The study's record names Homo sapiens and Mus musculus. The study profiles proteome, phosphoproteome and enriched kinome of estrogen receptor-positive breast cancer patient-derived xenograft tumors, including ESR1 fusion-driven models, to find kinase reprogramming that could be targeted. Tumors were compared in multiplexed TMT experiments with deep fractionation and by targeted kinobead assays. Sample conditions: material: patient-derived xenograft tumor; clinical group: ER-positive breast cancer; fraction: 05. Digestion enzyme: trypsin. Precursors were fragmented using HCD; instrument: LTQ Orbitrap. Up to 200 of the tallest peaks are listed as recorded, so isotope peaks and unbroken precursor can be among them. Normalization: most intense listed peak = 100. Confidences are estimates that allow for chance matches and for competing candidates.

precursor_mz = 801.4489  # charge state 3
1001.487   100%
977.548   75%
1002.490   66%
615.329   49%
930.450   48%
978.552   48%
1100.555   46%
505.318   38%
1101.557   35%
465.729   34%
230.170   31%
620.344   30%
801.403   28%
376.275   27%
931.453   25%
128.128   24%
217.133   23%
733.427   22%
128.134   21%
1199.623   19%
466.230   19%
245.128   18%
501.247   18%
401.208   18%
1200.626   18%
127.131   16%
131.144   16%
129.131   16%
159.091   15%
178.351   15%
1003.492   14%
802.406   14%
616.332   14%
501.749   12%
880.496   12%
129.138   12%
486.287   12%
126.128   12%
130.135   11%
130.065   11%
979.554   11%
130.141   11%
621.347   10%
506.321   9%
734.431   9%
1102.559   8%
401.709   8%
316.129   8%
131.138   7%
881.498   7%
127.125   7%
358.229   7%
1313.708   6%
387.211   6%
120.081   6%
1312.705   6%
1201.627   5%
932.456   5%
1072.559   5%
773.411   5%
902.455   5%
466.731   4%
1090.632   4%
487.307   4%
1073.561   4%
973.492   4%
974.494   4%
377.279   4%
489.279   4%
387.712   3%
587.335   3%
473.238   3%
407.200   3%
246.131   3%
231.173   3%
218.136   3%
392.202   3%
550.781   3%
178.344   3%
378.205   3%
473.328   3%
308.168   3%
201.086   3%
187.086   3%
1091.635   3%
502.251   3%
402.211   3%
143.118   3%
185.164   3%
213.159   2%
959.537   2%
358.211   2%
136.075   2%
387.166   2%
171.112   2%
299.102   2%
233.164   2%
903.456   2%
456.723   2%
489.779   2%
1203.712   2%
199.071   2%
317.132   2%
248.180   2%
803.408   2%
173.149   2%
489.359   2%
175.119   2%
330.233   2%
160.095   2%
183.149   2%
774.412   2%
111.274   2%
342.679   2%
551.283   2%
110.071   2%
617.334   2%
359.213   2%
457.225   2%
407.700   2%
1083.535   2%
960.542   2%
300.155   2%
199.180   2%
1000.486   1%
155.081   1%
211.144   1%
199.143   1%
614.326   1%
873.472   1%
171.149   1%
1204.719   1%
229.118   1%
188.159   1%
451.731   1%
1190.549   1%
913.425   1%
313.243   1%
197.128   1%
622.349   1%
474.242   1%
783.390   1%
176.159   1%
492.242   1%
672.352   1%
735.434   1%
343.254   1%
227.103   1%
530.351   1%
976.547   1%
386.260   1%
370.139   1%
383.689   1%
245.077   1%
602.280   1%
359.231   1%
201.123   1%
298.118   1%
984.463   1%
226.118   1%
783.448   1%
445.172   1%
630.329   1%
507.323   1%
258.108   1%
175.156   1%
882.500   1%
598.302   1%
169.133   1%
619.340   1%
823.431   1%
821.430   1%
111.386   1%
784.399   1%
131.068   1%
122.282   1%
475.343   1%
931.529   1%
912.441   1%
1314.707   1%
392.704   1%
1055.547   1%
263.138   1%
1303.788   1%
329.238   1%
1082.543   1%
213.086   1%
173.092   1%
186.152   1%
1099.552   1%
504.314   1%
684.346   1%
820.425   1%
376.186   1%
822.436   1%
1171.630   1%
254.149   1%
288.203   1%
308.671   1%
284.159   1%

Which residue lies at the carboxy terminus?
That is lysine (K).

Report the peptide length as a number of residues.
Its length is 16 residues.

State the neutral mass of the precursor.
It is 2401.325 Da, since (m/z − 1.00728) × 3 gives that value.

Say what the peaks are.
b(6) = 1001.487 | y(6) = 977.548 | b(6) isotope = 1002.490 | b(3) = 615.329 | b(5) = 930.450 | y(6) isotope = 978.552 | b(7) = 1100.555 | y(2) = 505.318 | b(7) isotope = 1101.557 | whole tag = 230.170 | y(3) = 620.344 | y(1) = 376.275 | b(5) isotope = 931.453 | reporter = 128.128 | int(PF-CO) = 217.133 | y(4) = 733.427 | reporter = 128.134 | b(8) = 1199.623 | int(PF) = 245.128 | b(8) isotope = 1200.626 | reporter = 127.131 | reporter = 131.144 | reporter = 129.131 | immonium W = 159.091 | b(6) 2nd isotope = 1003.492 | b(3) isotope = 616.332 | y(5) = 880.496 | reporter = 129.138 | b(2) = 486.287 | reporter = 126.128 | reporter = 130.135 | y(6) 2nd isotope = 979.554 | reporter = 130.141 | y(3) isotope = 621.347 | y(2) isotope = 506.321 | y(4) isotope = 734.431 | b(7) 2nd isotope = 1102.559 | int(EW) = 316.129 | reporter = 131.138 | y(5) isotope = 881.498 | reporter = 127.125 | b(1) = 358.229 | b(9) isotope = 1313.708 | immonium F = 120.081 | b(9) = 1312.705 | b(8) 2nd isotope = 1201.627 | b(5) 2nd isotope = 932.456 | a(7) = 1072.559 | a(5) = 902.455 | y(7) = 1090.632 | y(2)-H2O = 487.307 | a(7) isotope = 1073.561 | a(6) = 973.492 | a(6) isotope = 974.494 | y(1) isotope = 377.279 | y(6)++ = 489.279 | a(3) = 587.335 | int(PFID) = 473.238 | int(PF) isotope = 246.131 | whole tag isotope = 231.173 | int(PF-CO) isotope = 218.136 | int(EA) = 201.086 | y(7) isotope = 1091.635 | int(AV-CO) = 143.118 | int(VL-CO) = 185.164 | int(VL) = 213.159 | y(6)-H2O = 959.537 | y(4)-H2O++ = 358.211 | int(WEA) = 387.166 | int(AV) = 171.112 | a(5) isotope = 903.456 | y(6)++ isotope = 489.779 | y(8) = 1203.712 | int(EW) isotope = 317.132 | a(1) = 330.233 | immonium W isotope = 160.095 | int(IP-CO) = 183.149 | b(3) 2nd isotope = 617.334 | b(7)-NH3 = 1083.535 | y(6)-H2O isotope = 960.542 | int(EAV) = 300.155 | int(IP) = 211.144 | int(VV) = 199.143 | int(VV-CO) = 171.149 | y(8) isotope = 1204.719 | int(ID) = 229.118 | b(5)-NH3 = 913.425 | y(3) 2nd isotope = 622.349 | int(PFID) isotope = 474.242 | b(4)-H2O = 783.390 | y(4) 2nd isotope = 735.434 | int(DE) = 245.077 | int(PFIDE) = 602.280 | b(1) isotope = 359.231 | int(ID-CO) = 201.123 | int(EW-H2O) = 298.118 | b(6)-NH3 = 984.463 | int(EWE) = 445.172 | y(2) 2nd isotope = 507.323 | int(QE) = 258.108 | y(5) 2nd isotope = 882.500 | b(3)-NH3 = 598.302 | b(4)-H2O isotope = 784.399 | b(5)-H2O = 912.441 | b(9) 2nd isotope = 1314.707 | b(7)-H2O = 1082.543 | int(EA-CO) = 173.092 | int(FID) = 376.186 | a(8) = 1171.630

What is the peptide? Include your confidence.
[TMT6plex]-QQEWEAVVLIPFIDEK[TMT6plex], 99%

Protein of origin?
5'-3' exoribonuclease 1 (XRN1, Q8IZH2, Homo sapiens), residues 557 to 572.

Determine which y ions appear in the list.
y1, y2, y3, y4, y5, y6, y7 and y8.